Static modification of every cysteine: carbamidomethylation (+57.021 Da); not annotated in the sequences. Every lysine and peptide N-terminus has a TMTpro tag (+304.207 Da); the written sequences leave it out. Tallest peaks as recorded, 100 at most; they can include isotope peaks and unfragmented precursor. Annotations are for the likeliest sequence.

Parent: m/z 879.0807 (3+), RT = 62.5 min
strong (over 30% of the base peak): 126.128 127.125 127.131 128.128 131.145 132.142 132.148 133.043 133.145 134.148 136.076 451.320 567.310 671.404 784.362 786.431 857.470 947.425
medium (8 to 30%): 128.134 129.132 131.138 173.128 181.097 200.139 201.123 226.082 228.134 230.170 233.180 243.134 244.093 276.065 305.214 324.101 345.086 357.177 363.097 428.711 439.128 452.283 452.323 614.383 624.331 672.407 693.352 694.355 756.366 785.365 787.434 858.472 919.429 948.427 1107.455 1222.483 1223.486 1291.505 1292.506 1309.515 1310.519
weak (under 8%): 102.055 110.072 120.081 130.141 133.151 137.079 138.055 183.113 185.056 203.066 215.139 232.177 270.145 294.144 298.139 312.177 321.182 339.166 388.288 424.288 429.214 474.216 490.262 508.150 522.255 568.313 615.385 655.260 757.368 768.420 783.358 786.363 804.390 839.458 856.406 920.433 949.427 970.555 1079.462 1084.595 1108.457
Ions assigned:
  136.076 immonium Y
  133.145 tag reporter
  784.362 b4
  131.145 tag reporter
  451.320 y1
  128.128 tag reporter
  132.148 tag reporter
  127.131 tag reporter
  126.128 tag reporter
  134.148 tag reporter
  132.142 tag reporter
  947.425 b5
  127.125 tag reporter
  671.404 y3
  786.431 y4
  567.310 b2
  857.470 y5
  133.043 immonium C(cam)
  345.086 int(CDS-H2O)
  948.427 b5 isotope
  785.365 b4 isotope
  614.383 y2
  1222.483 b7
  452.283 b1
  276.065 int(CD)
  1291.505 b8-H2O
  756.366 a4
  624.331 b3
  305.214 whole tag
  919.429 a5
  1309.515 b8
  672.407 y3 isotope
  173.128 int(SL-CO)
  200.139 int(NL-CO)
  363.097 int(CDS)
  1107.455 b6
  787.434 y4 isotope
  858.472 y5 isotope
  228.134 int(NL)
  244.093 int(EN)
  452.323 y1 isotope
  1223.486 b7 isotope
  1292.506 b8-H2O isotope
  131.138 tag reporter
  243.134 int(LE)
  226.082 int(EN-H2O)
  357.177 int(LEN)
  201.123 int(SL)
  439.128 int(YCD)
  1310.519 b8 isotope
  324.101 int(CY)
  129.132 tag reporter
  128.134 tag reporter
  203.066 int(DS)
  137.079 immonium Y isotope
  568.313 b2 isotope
  920.433 a5 isotope
  949.427 b5 2nd isotope
  130.141 tag reporter
  424.288 a1
  133.151 tag reporter
  120.081 immonium F
  757.368 a4 isotope
  339.166 int(LEN-H2O)
  183.113 int(SL-H2O)
  1108.457 b6 isotope
  786.363 b4 2nd isotope
  1079.462 a6
  185.056 int(DS-H2O)
  839.458 y5-H2O
  215.139 int(LE-CO)
  1084.595 y7
  970.555 y6
  615.385 y2 isotope
  102.055 immonium E
  768.420 y4-H2O
Best hit: FDGCYCDSLENLADGYK
P(correct): 0.99
Mods: only the fixed ones; Theoretical neutral mass: 2634.2227 Da; Precursor error: -0.9 ppm; Explained intensity: 91%; Protein: Alpha-galactosidase A (GLA, P06280); Position in protein: 169-185; Organism: Homo sapiens

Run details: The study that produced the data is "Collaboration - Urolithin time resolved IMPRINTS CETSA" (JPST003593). Organism(s): Homo sapiens. Experimental condition: strain: HEK293; material: cells; fraction: 8. Cleaved with trypsin. Instrument: Q Exactive; fragmentation: HCD.